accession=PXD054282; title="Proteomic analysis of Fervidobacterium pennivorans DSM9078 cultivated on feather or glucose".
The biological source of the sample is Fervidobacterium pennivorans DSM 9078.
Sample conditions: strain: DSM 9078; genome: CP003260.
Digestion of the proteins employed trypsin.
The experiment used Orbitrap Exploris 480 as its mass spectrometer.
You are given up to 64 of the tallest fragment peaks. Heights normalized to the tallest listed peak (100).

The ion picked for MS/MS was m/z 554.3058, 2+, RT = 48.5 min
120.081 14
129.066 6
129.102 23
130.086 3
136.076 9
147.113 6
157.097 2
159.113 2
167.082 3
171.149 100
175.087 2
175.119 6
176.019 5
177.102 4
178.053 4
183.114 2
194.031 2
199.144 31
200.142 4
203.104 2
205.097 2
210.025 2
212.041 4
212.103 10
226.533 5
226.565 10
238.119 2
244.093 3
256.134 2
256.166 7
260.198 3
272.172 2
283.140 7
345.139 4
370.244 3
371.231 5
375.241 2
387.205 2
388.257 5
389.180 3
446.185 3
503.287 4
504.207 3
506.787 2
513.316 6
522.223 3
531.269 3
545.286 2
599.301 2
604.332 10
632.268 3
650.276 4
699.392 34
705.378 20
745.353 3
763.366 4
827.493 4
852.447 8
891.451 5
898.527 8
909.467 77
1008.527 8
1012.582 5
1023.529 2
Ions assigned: 147.113 [y1 +K], 260.198 [y2 +I], 388.257 [y3 +Q], 503.287 [y4 +D], 604.332 [y5 +T], 705.378 [y6 +T], 852.447 [y7 +F], 909.467 [y8 +G], 199.144 [b2 +VV], 256.166 [b3 +G], 129.102 [y1-H2O], 130.086 [y1-NH3], 370.244 [y3-H2O], 371.231 [y3-NH3], 891.451 [y8-H2O], 171.149 [a2], 157.097 [internal VG], 177.102 [internal GF-CO], 203.104 [internal TT], 205.097 [internal GF], 244.093 [internal DQ], 345.139 [internal TDQ], 120.081 [Imm-F]
Best candidate: VVGFTTDQIK
Assignment confidence: 99%
Lower-ranked matches: none found
Formula: C50H82N12O16; Calculated mass: 1106.5972 Da; Precursor mass error: -0.1 ppm; Intensity explained: 64%; Bond coverage: 8 of 9; Measured neutral mass: 1106.597 Da; Order not fixed by the main ion series: none